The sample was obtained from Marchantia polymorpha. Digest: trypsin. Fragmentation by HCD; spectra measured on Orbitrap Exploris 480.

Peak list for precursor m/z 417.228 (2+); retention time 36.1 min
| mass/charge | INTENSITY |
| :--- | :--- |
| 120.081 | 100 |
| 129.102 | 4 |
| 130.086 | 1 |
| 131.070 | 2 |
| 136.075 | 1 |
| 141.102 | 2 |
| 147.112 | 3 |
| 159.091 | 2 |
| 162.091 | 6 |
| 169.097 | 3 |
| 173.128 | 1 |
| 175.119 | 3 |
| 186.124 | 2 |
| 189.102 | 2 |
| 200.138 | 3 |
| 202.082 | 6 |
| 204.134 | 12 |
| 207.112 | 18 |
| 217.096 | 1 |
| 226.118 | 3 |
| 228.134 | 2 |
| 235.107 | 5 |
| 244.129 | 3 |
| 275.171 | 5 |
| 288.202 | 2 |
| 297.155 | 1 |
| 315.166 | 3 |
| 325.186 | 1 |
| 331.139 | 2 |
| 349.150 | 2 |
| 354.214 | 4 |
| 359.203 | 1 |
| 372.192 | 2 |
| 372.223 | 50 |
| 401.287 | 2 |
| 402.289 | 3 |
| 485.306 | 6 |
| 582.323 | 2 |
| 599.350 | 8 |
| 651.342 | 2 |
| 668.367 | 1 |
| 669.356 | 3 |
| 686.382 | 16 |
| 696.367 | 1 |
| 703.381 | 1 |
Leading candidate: FSNLPAGK [99%]
Mods: none; Elemental formula: C38H60N10O11; Bond coverage: 7 of 7; Observed mass: 832.441 Da; Order not shown by the fragments: none
Marked peaks: 120.081 = imm. F | 129.102 = y1-H2O | 130.086 = y1-NH3 | 141.102 = internal PA-CO | 147.112 = y1 | 169.097 = internal PA | 186.124 = y2-H2O | 200.138 = internal NL-CO | 202.082 = internal SN | 204.134 = y2 | 207.112 = a2 | 217.096 = b2-H2O | 226.118 = internal PAG | 228.134 = internal NL | 235.107 = b2 | 275.171 = y3 | 297.155 = internal SNL-H2O | 315.166 = internal SNL | 325.186 = internal NLP | 331.139 = b3-H2O | 349.150 = b3 | 354.214 = y4-H2O | 372.223 = y4 | 485.306 = y5 | 582.323 = y6-NH3 | 599.350 = y6 | 668.367 = y7-H2O | 669.356 = y7-NH3 | 686.382 = y7